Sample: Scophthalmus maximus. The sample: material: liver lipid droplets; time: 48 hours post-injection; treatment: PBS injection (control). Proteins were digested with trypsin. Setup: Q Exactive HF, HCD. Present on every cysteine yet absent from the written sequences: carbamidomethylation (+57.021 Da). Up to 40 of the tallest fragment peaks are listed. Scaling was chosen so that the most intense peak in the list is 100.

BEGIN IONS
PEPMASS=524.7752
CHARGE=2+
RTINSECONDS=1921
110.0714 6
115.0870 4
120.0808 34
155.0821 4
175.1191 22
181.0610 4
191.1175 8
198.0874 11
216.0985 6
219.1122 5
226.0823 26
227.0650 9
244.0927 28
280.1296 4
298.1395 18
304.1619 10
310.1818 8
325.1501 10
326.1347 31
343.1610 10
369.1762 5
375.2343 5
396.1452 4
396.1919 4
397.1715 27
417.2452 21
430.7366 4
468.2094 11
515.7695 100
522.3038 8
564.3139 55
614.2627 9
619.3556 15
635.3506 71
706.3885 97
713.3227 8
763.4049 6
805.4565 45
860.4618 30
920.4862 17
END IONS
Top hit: QDVAAFIER
Estimated confidence: confident, 99%
Also possible: nothing close
Theoretical neutral mass: 1047.5349 Da
Explained intensity: 79%
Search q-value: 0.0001
Observed mass: 1047.536 Da
Ions assigned: F immonium (120.0808), y1 (175.1191), a2 (216.0985), b2-H2O (226.0823), b2-NH3 (227.0650), b2 (244.0927), y2 (304.1619), b3-H2O (325.1501), b3-NH3 (326.1347), b3 (343.1610), b4-H2O (396.1919), b4-NH3 (397.1715), y3 (417.2452), b5-NH3 (468.2094), precursor-H2O^2 (515.7695), y4 (564.3139), y5 (635.3506), y6 (706.3885), y7 (805.4565), y8 (920.4862)
Further peaks fit a co-eluting peptide: FAEEHVPGSPFTVR, 3+, precursor 524.93. Ions: b2 (219.1122), y3 (375.2343), y4 (522.3038), y5 (619.3556), b6 (713.3227), y7 (763.4049), y8 (860.4618)